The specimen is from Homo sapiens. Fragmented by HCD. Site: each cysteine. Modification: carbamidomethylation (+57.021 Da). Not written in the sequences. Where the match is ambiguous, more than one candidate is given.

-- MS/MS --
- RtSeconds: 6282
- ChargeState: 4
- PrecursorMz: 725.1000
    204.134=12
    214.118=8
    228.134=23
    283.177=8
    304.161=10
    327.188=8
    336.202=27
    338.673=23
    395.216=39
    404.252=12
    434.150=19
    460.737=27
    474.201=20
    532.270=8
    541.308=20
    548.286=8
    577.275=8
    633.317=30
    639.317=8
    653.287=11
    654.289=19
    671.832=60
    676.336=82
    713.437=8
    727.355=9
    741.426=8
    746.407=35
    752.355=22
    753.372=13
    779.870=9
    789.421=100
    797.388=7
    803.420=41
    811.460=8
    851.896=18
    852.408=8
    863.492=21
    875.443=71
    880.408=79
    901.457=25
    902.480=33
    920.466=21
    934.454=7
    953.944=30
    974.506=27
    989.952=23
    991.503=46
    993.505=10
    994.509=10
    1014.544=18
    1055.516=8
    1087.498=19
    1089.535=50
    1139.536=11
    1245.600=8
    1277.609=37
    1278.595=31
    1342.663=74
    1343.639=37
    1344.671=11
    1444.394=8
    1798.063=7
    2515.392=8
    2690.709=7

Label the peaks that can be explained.
* 204.13 = y2+
* 336.20 = b3+
* 338.67 = b6++
* 395.22 = b7++
* 404.25 = y4+
* 460.74 = b8++
* 541.31 = y5+
* 548.29 = b5+
* 671.83 = y12++
* 676.34 = b6+
* 727.36 = y13-H2O++
* 741.43 = y7+
* 779.87 = y14++
* 789.42 = b7+
* 851.90 = y16++
* 880.41 = y17++
* 901.46 = y8+
* 920.47 = b8+
* 953.94 = y18++
* 989.95 = b19-H2O++
* 991.50 = b9+
* 1014.54 = y9+
* 1245.60 = y11+
* 1342.66 = y12+

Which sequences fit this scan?
HVVPDQLMAFGGSSEPCALCSLHSIGK
Match confidence: 0.99
Close rivals: none close

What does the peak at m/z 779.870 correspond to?
The peak at m/z 779.870 is y14++: the last 14 residues (SEPCALCSLHSIGK), charge 2+.

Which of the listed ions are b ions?
b3, b5, b6, b7, b8 and b9.

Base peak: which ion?
The signal at m/z 789.421 corresponds to b7+, namely the first 7 residues (HVVPDQL), charge 1+.

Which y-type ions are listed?
y2, y4, y5, y7, y8, y9, y11, y12, y14, y16, y17 and y18.